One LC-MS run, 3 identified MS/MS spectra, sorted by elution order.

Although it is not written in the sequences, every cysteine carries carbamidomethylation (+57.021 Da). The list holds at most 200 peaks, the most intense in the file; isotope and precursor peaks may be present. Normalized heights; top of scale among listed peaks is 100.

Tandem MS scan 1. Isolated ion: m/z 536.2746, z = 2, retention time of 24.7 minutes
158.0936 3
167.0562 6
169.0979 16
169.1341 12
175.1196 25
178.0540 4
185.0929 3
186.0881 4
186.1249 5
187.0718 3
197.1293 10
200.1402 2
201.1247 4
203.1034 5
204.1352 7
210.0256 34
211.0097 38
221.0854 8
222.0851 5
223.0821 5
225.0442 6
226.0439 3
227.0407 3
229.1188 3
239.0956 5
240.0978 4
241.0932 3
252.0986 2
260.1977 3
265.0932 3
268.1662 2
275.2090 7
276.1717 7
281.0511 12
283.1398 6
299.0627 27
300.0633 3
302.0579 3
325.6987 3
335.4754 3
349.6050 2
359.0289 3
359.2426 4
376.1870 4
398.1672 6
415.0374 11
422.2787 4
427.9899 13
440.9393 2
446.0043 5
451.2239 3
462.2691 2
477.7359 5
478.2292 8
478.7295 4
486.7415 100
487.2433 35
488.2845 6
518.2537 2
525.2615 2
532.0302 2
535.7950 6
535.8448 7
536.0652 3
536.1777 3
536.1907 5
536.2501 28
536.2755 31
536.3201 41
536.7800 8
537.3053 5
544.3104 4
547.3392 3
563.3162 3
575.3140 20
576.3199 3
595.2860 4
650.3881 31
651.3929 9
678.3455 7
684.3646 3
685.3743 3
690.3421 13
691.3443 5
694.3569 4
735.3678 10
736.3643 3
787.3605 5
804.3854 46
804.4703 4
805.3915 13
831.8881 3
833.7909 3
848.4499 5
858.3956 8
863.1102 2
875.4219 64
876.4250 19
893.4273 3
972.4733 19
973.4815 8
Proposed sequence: VPANDSEALR
Conf.: 0.99
PTMs: none; Calculated mass: 1070.5356 Da; Order not fixed by the main ion series: A8-L9
Fragment assignments:
  175.1196 y1 +R
  359.2426 y3 +AL
  488.2845 y4 +E
  575.3140 y5 +S
  690.3421 y6 +D
  804.3854 y7 +N
  875.4219 y8 +A
  972.4733 y9 +P
  486.7415 y9++
  197.1293 b2 +VP
  268.1662 b3 +A
  158.0936 y1-NH3
  787.3605 y7-NH3
  858.3956 y8-NH3
  477.7359 y9-H2O++
  478.2292 y9-NH3++
  169.1341 a2
  536.2755 precursor++
  169.0979 int. PA
  186.0881 int. AN
  283.1398 int. PAN
  398.1672 int. PAND
  478.7295 y9-NH3++ M+1
  487.2433 y9++ M+1
  536.7800 precursor++ M+1
  576.3199 y5 M+1
  691.3443 y6 M+1
  805.3915 y7 M+1
  876.4250 y8 M+1
  973.4815 y9 M+1

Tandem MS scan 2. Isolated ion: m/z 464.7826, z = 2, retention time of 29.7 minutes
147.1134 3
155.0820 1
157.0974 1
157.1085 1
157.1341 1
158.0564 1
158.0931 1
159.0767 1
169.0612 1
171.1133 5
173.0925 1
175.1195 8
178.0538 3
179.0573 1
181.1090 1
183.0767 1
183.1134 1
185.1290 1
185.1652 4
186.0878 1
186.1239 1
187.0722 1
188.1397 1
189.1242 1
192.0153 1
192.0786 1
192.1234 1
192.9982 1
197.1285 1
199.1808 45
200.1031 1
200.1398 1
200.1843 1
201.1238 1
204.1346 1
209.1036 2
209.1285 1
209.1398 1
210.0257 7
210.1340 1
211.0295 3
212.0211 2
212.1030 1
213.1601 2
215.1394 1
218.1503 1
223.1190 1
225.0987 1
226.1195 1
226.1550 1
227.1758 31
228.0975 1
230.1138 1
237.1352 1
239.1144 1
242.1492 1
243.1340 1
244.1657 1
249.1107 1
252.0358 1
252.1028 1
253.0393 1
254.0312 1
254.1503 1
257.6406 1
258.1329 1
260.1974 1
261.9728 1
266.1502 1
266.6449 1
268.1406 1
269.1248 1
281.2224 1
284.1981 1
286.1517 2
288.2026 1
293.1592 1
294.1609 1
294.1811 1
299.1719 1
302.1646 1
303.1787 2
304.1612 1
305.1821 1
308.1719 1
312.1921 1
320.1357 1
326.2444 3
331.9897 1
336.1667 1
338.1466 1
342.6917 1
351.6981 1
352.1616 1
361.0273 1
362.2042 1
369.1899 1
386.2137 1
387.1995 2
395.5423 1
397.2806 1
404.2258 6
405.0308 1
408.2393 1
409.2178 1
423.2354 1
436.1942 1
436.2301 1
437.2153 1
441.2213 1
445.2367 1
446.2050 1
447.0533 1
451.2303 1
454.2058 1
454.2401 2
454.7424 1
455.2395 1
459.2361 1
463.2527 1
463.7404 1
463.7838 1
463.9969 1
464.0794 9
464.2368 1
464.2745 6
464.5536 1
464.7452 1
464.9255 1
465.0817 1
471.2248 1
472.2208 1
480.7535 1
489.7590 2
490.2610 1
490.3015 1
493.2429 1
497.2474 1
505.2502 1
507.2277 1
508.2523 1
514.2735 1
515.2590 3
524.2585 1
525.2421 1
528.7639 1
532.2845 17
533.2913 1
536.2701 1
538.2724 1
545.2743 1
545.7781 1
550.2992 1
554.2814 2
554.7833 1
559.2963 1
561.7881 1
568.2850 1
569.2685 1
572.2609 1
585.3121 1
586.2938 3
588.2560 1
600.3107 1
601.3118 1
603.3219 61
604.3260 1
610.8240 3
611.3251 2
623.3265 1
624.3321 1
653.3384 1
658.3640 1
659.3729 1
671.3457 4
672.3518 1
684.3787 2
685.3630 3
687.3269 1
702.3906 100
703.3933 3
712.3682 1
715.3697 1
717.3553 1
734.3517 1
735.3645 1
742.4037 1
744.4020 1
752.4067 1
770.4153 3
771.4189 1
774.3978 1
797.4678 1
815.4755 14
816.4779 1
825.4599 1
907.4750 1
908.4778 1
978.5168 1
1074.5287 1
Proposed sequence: LLVAQTQR
Conf.: 0.99
PTMs: none; Calculated mass: 927.5502 Da; Order not fixed by the main ion series: none
Fragment assignments:
  175.1195 y1 +R
  303.1787 y2 +Q
  404.2258 y3 +T
  532.2845 y4 +Q
  266.6449 y4++
  603.3219 y5 +A
  302.1646 y5++
  702.3906 y6 +V
  351.6981 y6++
  815.4755 y7 +L
  408.2393 y7++
  227.1758 b2 +LL
  326.2444 b3 +V
  397.2806 b4 +A
  157.1085 y1-H2O
  158.0931 y1-NH3
  286.1517 y2-NH3
  386.2137 y3-H2O
  387.1995 y3-NH3
  514.2735 y4-H2O
  515.2590 y4-NH3
  257.6406 y4-H2O++
  258.1329 y4-NH3++
  585.3121 y5-H2O
  586.2938 y5-NH3
  293.1592 y5-H2O++
  684.3787 y6-H2O
  685.3630 y6-NH3
  342.6917 y6-H2O++
  797.4678 y7-H2O
  199.1808 a2
  185.1652 int. LV-CO
  200.1031 int. AQ
  212.1030 int. QT-H2O
  213.1601 int. LV
  230.1138 int. QT
  299.1719 int. VAQ
  200.1843 a2 M+1
  533.2913 y4 M+1
  604.3260 y5 M+1
  703.3933 y6 M+1
  816.4779 y7 M+1
Probably co-isolated: GLLEAHVAHTGSAK, 3+, precursor 464.25. Ions: y1 147.1134, b2 171.1133, y2 218.1503, b3 284.1981, y3 305.1821, y4 362.2042, y5 463.2527, y6 600.3107, y7 671.3457, y8 770.4153, y9 907.4750, y10 978.5168

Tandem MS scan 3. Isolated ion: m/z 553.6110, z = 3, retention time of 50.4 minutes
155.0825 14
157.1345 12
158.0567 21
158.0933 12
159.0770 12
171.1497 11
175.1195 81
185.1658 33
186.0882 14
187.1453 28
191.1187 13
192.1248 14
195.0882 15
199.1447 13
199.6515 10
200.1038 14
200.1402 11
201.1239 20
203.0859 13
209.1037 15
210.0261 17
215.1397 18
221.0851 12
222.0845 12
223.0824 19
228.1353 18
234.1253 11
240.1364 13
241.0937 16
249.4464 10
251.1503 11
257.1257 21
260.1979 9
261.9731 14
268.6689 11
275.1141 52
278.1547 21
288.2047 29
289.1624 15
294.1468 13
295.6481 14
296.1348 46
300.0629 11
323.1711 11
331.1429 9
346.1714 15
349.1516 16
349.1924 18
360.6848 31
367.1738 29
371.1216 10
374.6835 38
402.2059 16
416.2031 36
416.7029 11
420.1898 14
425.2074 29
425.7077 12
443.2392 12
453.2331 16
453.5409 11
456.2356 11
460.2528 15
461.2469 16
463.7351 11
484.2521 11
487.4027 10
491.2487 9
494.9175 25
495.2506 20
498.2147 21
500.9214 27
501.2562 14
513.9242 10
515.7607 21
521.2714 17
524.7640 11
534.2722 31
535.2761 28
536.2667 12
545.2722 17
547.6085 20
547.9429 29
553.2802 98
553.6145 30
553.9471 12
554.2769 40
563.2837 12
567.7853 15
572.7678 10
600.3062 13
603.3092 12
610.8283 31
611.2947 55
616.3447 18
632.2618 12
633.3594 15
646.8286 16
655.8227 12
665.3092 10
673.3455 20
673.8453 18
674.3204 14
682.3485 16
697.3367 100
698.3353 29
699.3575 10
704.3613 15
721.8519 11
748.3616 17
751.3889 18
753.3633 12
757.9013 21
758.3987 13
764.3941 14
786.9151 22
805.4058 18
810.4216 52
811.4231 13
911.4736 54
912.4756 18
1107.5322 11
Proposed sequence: TGHAMLHTLYGQAMK
Conf.: 0.99
PTMs: none; Calculated mass: 1657.8069 Da; Order not fixed by the main ion series: T1-G2, G11-Q12, M14-K15
Fragment assignments:
  278.1547 y2 +MK
  349.1924 y3 +A
  534.2722 y5 +GQ
  697.3367 y6 +Y
  810.4216 y7 +L
  911.4736 y8 +T
  456.2356 y8++
  524.7640 y9++ +H
  646.8286 y11++ +ML
  682.3485 y12++ +A
  500.9214 y13+++ +H
  159.0770 b2 +TG
  296.1348 b3 +H
  367.1738 b4 +A
  498.2147 b5 +M
  611.2947 b6 +L
  748.3616 b7 +H
  374.6835 b7++
  425.2074 b8++ +T
  563.2837 b10++ +LY
  655.8227 b12++ +GQ
  515.7607 y9-H2O++
  673.3455 y12-H2O++
  416.2031 b8-H2O++
  547.6085 precursor-H2O+++
  553.6145 precursor+++
  257.1257 int. GQA
  331.1429 int. QAM
  349.1516 int. YGQ
  420.1898 int. YGQA
  453.2331 int. HAML
  416.7029 b8-H2O++ M+1
  425.7077 b8++ M+1
  501.2562 y13+++ M+1
  547.9429 precursor-H2O+++ M+1
  553.9471 precursor+++ M+1
  673.8453 y12-H2O++ M+1
  698.3353 y6 M+1
  811.4231 y7 M+1
  912.4756 y8 M+1

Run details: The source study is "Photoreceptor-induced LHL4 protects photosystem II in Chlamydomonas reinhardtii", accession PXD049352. Species: Chlamydomonas reinhardtii. Mildly lysed cells crosslinked with DMTMM, thylakoids purified and separated by BN-PAGE; LHL4 bands excised, re-crosslinked, in-gel digested; 180 min LC gradient, Orbitrap Exploris 480, stepped HCD, charge 3-8. Proteins were proteolysed with trypsin. The instrument used was Orbitrap Exploris 480.